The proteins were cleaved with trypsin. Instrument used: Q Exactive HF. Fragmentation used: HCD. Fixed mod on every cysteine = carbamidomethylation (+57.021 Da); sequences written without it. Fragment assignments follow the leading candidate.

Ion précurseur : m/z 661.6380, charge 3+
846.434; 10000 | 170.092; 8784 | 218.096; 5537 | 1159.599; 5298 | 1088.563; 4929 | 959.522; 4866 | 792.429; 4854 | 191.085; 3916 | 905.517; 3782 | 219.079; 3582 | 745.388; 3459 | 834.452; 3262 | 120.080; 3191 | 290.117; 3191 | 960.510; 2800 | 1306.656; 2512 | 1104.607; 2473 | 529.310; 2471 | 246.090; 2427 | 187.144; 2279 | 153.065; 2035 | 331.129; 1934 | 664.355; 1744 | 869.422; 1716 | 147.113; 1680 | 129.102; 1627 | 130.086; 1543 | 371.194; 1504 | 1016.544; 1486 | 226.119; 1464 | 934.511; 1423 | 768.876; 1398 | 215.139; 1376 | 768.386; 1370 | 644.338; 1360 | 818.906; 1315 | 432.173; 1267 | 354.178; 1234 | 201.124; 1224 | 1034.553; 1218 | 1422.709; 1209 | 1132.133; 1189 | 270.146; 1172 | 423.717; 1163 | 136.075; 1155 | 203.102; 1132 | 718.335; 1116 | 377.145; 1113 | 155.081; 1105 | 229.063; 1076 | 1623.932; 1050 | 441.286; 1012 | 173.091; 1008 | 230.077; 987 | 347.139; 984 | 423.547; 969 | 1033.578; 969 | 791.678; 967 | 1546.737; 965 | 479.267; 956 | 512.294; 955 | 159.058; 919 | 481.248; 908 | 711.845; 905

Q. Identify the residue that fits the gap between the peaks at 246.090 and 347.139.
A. Here the gap is 101.049, a match for threonine (T) with its residue mass of 101.048.

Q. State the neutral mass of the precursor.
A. Take the m/z, subtract 1.00728, multiply what remains by 3, and you get 1981.892 Da.

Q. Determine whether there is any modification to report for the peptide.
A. Modifications to report: none.

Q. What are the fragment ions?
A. 120.080 -> imm(F) | 129.102 -> y1-H2O | 130.086 -> y1-NH3 | 147.113 -> y1 | 187.144 -> int(IT-CO) | 203.102 -> int(TT) | 215.139 -> int(IT) | 218.096 -> a2 | 229.063 -> b2-NH3 | 230.077 -> int(ND) | 246.090 -> b2 | 347.139 -> b3 | 377.145 -> int(NDF) | 423.717 -> y7^2 | 432.173 -> int(TTND) | 529.310 -> y4 | 644.338 -> y5 | 745.388 -> y6 | 818.906 -> y14^2 | 846.434 -> y7 | 869.422 -> y15^2 | 959.522 -> y8 | 1088.563 -> y9 | 1159.599 -> y10 | 1306.656 -> y11

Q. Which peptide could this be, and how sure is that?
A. NMTTNDFAEITTDRPEK (90%)

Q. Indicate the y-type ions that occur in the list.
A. y1, y4, y5, y6, y7, y8, y9, y10, y11, y14 and y15.

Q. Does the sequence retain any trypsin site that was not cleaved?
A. It has none.

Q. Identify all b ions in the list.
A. b2 and b3.